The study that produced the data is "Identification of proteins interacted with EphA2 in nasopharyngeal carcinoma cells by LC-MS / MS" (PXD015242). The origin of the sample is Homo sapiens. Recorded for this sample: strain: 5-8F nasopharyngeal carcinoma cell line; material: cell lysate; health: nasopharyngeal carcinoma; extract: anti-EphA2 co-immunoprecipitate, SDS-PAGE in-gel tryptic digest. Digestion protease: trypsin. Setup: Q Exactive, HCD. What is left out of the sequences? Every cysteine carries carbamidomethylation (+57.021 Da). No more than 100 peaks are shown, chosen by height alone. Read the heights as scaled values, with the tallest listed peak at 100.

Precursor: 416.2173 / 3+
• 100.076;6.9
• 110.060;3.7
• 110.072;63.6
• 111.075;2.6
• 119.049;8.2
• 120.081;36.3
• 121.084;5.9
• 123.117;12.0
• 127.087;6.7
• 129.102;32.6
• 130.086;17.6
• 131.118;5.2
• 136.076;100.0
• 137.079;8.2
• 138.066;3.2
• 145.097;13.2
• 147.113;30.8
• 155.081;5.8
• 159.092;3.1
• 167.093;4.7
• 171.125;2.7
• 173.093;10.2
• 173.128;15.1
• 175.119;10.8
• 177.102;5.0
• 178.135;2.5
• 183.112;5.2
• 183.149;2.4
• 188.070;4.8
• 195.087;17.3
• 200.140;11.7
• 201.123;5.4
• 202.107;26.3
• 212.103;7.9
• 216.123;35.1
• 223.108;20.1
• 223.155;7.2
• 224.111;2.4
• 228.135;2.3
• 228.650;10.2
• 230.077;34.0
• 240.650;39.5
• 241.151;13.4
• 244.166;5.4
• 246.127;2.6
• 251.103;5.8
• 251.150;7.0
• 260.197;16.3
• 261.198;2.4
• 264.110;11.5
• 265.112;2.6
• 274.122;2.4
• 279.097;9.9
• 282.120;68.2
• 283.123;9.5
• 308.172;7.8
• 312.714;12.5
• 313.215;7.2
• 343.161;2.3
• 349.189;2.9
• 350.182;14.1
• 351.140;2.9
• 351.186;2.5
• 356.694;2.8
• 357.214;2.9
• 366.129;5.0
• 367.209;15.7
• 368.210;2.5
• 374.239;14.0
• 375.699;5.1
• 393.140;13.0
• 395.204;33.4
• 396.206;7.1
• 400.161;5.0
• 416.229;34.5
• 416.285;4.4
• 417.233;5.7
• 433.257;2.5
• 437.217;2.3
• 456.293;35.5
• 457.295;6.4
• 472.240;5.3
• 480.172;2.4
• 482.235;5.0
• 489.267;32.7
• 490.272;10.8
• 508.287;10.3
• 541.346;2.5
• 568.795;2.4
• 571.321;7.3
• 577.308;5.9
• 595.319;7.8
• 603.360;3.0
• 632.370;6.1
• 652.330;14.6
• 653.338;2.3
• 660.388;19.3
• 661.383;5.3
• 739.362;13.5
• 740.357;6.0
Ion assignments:
- immonium Y, 136.076
- b3, 282.120
- immonium H, 110.072
- int DN, 230.077
- b4, 395.204
- y4, 489.267
- y1-H2O, 129.102
- y1, 147.113
- int SY-CO, 223.108
- y1-NH3, 130.086
- int GH, 195.087
- y2, 260.197
- a4, 367.209
- int LS-CO, 173.128
- y5, 652.330
- y3, 374.239
- y6, 739.362
- int YDN, 393.140
- int NI-CO, 200.140
- b3-H2O, 264.110
- y4 iso1, 490.272
- b5, 508.287
- int YD, 279.097
- b3 iso1, 283.123
- immonium Y iso1, 137.079
- int GHI, 308.172
- b6, 595.319
- int HI-CO, 223.155
- b4 iso1, 396.206
- int HI, 251.150
- b6-H2O, 577.308
- int SY, 251.103
- int LS, 201.123
- y4-NH3, 472.240
- int LS-H2O, 183.112
- int SYD, 366.129
- int GH-CO, 167.093
- y3-NH3, 357.214
- b3-H2O iso1, 265.112
- immonium H iso1, 111.075
- a4 iso1, 368.210
- y2 iso1, 261.198
- int SYDN, 480.172
- int SY-CO iso1, 224.111
- int DNI, 343.161
- int NI, 228.135
- y5 iso1, 653.338
Shortlist:
1. SGHILSYDNIK 0.90
PTMs: none | Molecular formula: C55H87N15O18 | Theoretical neutral mass: 1245.6354 Da | Mass error: -4.2 ppm | Bond coverage: 8 of 10 | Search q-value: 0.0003 | Taxon: Homo sapiens | Neutral mass: 1245.630 Da | Order taken from the database: S1-H3